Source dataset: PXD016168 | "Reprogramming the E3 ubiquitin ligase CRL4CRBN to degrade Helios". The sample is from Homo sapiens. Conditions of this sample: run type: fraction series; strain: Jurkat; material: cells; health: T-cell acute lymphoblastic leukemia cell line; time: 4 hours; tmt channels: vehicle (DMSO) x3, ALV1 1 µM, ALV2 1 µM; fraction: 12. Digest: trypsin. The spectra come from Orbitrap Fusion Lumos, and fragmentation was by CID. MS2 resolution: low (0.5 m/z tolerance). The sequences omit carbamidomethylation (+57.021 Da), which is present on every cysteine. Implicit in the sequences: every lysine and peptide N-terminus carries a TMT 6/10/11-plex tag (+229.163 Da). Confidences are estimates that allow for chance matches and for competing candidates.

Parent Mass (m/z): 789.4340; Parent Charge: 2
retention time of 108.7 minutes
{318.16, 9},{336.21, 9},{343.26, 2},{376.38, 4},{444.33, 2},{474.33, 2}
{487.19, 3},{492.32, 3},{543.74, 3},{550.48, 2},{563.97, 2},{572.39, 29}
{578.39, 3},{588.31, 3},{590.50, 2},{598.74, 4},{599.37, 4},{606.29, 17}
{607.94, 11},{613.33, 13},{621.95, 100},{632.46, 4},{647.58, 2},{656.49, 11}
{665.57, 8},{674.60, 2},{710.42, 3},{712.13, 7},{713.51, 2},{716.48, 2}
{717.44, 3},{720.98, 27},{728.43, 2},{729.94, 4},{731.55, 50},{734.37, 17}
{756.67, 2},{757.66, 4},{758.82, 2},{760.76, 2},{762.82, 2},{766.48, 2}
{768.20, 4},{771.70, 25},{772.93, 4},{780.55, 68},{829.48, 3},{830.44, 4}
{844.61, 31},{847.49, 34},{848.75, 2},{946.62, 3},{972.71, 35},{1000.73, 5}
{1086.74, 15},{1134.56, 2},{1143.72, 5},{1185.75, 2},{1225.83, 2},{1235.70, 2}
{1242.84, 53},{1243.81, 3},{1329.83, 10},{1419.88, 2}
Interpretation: LTSTVLQNGVSET
Match probability: 0.99
Also possible: none
Mods: only the fixed ones | Calculated monoisotopic mass: 1576.8511 Da | Explained intensity: 56% | Taxon: Homo sapiens
Peak identities: 336.21 [y3], 492.32 [y5], 606.29 [y6], 734.37 [y7], 847.49 [y8], 946.62 [y9], 1235.70 [y12], 343.26 [b1], 444.33 [b2], 632.46 [b4], 731.55 [b5], 844.61 [b6], 972.71 [b7], 1086.74 [b8], 1143.72 [b9], 1242.84 [b10], 1329.83 [b11], 318.16 [y3-H2O], 474.33 [y5-H2O], 588.31 [y6-H2O], 716.48 [y7-H2O], 717.44 [y7-NH3], 829.48 [y8-H2O], 830.44 [y8-NH3], 713.51 [b5-H2O], 1225.83 [b10-NH3], 780.55 [precursor-H2O²⁺], 1243.81 [b10+i]